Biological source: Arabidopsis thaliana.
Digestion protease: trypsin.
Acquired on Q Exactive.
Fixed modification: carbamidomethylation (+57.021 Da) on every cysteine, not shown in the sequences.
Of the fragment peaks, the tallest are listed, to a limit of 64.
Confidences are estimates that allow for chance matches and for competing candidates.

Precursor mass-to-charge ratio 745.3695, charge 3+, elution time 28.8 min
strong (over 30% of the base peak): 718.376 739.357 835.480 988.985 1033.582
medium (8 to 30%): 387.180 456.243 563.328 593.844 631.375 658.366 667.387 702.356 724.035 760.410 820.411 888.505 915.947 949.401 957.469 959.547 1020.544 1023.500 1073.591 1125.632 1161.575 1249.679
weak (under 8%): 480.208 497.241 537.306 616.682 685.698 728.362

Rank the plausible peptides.
EKEQQM[Oxidation]EELNAKEEELLK
Match probability: 0.99

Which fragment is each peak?
parent-18^3 at 739.36, y16^2 at 988.99, parent-64^3 at 724.04, y7 at 888.51, y10^2 at 593.84, b3 at 387.18, y17^3 at 702.36, y9 at 1073.59, y6 at 760.41, y15-17^2 at 915.95, y11^2 at 658.37, y8 at 959.55, y5 at 631.38, b4-18 at 497.24, y9^2 at 537.31